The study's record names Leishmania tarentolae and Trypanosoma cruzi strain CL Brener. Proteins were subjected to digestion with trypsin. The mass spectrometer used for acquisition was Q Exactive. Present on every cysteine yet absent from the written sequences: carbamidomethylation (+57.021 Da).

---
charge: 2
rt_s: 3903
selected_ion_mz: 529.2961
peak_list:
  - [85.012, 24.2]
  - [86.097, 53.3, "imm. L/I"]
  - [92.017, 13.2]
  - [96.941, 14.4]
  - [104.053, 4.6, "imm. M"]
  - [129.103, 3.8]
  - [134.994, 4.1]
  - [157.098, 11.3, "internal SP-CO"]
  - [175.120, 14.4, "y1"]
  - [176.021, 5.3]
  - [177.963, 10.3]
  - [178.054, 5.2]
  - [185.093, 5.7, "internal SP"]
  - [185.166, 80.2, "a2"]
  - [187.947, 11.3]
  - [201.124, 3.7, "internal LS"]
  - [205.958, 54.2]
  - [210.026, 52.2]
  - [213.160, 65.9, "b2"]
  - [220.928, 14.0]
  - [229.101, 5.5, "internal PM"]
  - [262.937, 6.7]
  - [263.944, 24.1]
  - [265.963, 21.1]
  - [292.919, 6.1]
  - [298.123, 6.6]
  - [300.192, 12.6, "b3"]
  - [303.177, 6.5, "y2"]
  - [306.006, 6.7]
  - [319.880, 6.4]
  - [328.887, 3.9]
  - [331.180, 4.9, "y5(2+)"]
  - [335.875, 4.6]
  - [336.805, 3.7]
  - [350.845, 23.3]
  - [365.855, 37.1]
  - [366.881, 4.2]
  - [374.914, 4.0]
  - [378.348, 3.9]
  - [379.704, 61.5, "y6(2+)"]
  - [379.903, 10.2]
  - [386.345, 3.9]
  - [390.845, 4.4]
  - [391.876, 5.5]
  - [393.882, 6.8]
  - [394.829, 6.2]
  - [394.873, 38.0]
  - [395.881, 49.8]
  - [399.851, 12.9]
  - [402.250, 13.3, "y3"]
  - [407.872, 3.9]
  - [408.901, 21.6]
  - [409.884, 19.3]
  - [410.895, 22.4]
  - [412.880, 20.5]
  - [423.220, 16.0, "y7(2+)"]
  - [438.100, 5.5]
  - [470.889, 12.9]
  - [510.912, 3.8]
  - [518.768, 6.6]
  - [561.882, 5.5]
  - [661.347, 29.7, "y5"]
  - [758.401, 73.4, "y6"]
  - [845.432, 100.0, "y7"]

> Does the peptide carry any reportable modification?
Negative.

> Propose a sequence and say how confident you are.
  VLSPMQVQR | almost certain, 99%

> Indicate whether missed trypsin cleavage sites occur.
Missed cleavages: none.